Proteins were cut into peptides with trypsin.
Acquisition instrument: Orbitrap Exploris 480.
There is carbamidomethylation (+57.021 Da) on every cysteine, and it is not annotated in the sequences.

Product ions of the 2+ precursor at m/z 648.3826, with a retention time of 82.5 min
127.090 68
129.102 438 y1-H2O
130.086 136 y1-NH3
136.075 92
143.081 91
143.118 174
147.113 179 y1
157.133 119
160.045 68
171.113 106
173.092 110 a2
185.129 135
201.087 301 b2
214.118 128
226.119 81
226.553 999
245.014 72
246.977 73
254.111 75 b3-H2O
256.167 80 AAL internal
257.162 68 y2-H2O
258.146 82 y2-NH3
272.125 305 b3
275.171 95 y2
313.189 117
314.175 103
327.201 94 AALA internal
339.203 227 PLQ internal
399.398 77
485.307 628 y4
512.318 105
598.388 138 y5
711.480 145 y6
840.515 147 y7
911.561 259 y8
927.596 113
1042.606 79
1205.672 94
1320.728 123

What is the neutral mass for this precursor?
1294.751 Da, which is the difference m/z − 1.00728 multiplied by 2.

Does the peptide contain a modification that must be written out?
Nope.

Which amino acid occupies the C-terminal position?
K = lysine.

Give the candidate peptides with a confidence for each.
EAALAELLPLQK
Confidence: firm, 99%
Other possibilities: none close

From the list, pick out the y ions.
y1, y2, y4, y5, y6, y7 and y8.

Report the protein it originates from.
Pyruvate, phosphate dikinase (JM64_02550, A0A172T2B7, Fervidobacterium pennivorans), residues 594 to 605; it is shared, with other genes numbering 4.